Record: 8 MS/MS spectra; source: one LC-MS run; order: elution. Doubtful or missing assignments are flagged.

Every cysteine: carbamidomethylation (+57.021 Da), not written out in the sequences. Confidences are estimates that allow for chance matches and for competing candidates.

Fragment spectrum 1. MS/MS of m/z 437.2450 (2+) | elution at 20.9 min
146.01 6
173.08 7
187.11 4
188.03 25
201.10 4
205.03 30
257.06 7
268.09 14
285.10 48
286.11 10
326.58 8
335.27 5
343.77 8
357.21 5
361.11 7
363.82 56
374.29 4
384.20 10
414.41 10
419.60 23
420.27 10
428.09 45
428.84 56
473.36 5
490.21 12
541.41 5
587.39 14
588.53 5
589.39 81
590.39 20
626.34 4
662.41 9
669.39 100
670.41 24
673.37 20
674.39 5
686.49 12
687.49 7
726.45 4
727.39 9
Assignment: FHVELTK (99%)
Elemental formula: C41H64N10O11 | Theoretical neutral mass: 872.4756 Da | Mass error: -0.2 ppm | Explained intensity: 42% | Protein match: Pyrimidine-nucleoside phosphorylase (pdp, P39142) | Neutral mass: 872.475 Da
Fragment matches:
268.09  b2-NH3+
285.10  b2+
361.11  y3+
363.82  y6++
384.20  b3+
428.09  precursor-H2O++
490.21  y4+
589.39  y5+
590.39  y5+ isotope
626.34  b5+
726.45  y6+
727.39  b6+

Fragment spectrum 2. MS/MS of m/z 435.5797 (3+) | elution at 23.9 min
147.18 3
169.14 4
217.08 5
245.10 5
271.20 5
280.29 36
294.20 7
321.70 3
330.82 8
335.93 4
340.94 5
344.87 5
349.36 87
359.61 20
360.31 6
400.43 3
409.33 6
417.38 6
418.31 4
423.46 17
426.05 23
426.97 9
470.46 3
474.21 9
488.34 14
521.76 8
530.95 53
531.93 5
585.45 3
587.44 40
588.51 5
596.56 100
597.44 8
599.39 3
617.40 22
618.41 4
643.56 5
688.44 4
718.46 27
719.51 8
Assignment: IMRSVTQ(+0.98)EIVK (98%)
Elemental formula: C56H101N15O18S | Theoretical neutral mass: 1303.7170 Da | Mass error: +0.2 ppm | Explained intensity: 55% | Protein match: Malate dehydrogenase (mdh, P49814) | Neutral mass: 1303.717 Da
Fragment matches:
147.18  y1+
245.10  b2+
294.20  b5++
344.87  b6++
359.61  y6++
474.21  b8++
488.34  y4+ or b4+
530.95  y9++
587.44  b5+
588.51  b5+ isotope
596.56  y10++
599.39  y5-H2O+
617.40  y5+
618.41  y5+ isotope
688.44  b6+
718.46  y6+
719.51  y6+ isotope

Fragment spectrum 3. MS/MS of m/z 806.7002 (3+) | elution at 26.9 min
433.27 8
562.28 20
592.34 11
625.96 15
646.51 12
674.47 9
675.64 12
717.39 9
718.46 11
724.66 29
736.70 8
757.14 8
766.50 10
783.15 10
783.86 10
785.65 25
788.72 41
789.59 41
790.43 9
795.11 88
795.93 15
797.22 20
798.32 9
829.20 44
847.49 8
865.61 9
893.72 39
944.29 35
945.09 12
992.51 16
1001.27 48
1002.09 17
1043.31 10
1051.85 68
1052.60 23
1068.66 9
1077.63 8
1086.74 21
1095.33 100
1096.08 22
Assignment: NDSTNTESGYVSNQTRTDLMGK (90%)
Elemental formula: C96H156N30O41S | Theoretical neutral mass: 2417.0765 Da | Mass error: +0.9 ppm | Explained intensity: 43% | Protein match: Membrane protein NfeD1b (nfeD1, P54465) | Neutral mass: 2417.079 Da
Fragment matches:
625.96  y11++
675.64  y12++
757.14  y13++
785.65  y14++
829.20  y15++
893.72  y16++
944.29  y17++
1001.27  y18++
1051.85  y19++
1095.33  y20++

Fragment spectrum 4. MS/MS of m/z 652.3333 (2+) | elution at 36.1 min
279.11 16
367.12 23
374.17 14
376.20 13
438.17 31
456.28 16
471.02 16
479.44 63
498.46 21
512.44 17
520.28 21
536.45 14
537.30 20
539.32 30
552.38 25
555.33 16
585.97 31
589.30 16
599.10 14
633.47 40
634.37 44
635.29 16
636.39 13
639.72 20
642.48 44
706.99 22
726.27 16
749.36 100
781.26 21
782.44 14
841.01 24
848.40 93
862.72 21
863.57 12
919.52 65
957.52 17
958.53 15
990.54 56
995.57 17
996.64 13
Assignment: EAIAAVCDDVLK (99%)
Elemental formula: C55H94N14O20S | Theoretical neutral mass: 1302.6490 Da | Mass error: +2.4 ppm | Explained intensity: 42% | Protein match: Fumarate hydratase class II (fumC, P07343) | Neutral mass: 1302.652 Da
Fragment matches:
367.12  b4-H2O+
438.17  b5-H2O+
456.28  b5+
537.30  b6-H2O+
552.38  y10++
555.33  b6+
589.30  y5+
749.36  y6+
848.40  y7+
919.52  y8+
990.54  y9+

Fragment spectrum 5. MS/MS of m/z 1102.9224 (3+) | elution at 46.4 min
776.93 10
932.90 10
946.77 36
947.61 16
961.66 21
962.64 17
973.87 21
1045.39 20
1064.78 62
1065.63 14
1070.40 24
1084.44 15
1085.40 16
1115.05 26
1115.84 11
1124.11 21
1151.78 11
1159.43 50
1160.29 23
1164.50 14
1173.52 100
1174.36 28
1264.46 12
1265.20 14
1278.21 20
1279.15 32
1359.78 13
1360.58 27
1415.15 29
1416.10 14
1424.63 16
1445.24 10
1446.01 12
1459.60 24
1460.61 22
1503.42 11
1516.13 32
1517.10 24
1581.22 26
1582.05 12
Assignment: DIHTTREWIIRNCPVPVGTVPIYQALEK with an M+1 precursor (45%)
Neutral mass: 3305.745 Da (M+1 peak)
Fragment matches:
946.77  b15++
961.66  y8+
1173.52  b20++
1278.21  b22++
1359.78  b23++
1459.60  b25++
1516.13  b26++

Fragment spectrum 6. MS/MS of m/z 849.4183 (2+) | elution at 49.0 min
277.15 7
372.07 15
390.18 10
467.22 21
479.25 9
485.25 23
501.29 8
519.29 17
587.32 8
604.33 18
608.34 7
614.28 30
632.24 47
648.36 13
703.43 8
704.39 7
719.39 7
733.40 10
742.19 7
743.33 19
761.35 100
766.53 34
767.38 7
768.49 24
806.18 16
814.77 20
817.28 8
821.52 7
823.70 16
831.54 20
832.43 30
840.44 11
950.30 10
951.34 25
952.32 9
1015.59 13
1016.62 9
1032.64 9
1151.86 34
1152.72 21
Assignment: unidentified
Neutral mass: 1696.822 Da

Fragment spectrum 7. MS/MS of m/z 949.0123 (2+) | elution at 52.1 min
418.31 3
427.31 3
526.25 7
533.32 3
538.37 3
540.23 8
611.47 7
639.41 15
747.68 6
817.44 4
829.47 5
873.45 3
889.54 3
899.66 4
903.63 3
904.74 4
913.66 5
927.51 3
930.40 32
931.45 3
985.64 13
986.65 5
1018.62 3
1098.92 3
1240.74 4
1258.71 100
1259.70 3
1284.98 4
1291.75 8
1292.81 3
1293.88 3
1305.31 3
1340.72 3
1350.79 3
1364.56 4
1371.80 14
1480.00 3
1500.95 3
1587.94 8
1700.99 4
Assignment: VPISEIPSDLEAIDIGTK (90%)
Elemental formula: C84H141N19O30 | Theoretical neutral mass: 1896.0092 Da | Mass error: +0.5 ppm | Explained intensity: 57% | Protein match: Phosphoglycerate kinase (pgk, P40924) | Neutral mass: 1896.010 Da
Fragment matches:
418.31  y4+
526.25  b5+
533.32  y5+
611.47  a6+
639.41  b6+
829.47  y8-NH3+
899.66  y17++
1240.74  y12-H2O+
1258.71  y12+
1259.70  y12+ isotope
1371.80  y13+
1500.95  y14+
1587.94  y15+
1700.99  y16+

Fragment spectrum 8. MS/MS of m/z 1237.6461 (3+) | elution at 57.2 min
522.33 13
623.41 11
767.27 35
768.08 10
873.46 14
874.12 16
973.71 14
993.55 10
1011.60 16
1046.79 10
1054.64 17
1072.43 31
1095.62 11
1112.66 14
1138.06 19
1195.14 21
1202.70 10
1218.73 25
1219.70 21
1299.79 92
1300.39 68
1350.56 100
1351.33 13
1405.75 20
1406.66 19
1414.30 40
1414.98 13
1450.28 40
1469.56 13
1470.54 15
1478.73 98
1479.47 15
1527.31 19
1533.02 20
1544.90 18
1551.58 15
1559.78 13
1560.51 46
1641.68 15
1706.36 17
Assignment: VTVEYYGAQTPLNQ(+0.98)LSSINVPEARMLVITPYDK (40%) or VTVEYYGAQTPLN(+0.98)QLSSINVPEARMLVITPYDK (25%) or VTVEYYGAQTPLNQLSSIN(+0.98)VPEARMLVITPYDK (20%)
Localization is not certain.
Neutral mass: 3709.916 Da
Fragment matches (best match):
522.33  y4+
623.41  y5+
767.27  y13++
873.46  y15++
973.71  y17++
993.55  b9-H2O+
1011.60  b9+
1112.66  b10+
1138.06  y20++ or y30+++
1195.14  y21++
1218.73  y10-NH3+
1219.70  y10-NH3+ isotope
1299.79  y23++
1350.56  y24++
1405.75  y25-H2O++
1414.30  y25++
1450.28  y26++
1478.73  y27++
1533.02  y13+
1544.90  b28++
1560.51  y28++
1641.68  y29++
1706.36  y30++

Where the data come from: Sample origin: Bacillus subtilis subsp. subtilis str. 168. Recorded for this sample: strain: 168 trp+; material: cells (intracellular proteins); extract: Lys-C digest; method: LTQ Orbitrap Elite, CID. Precursors were fragmented using CID. MS2 resolution: low (0.5 m/z tolerance).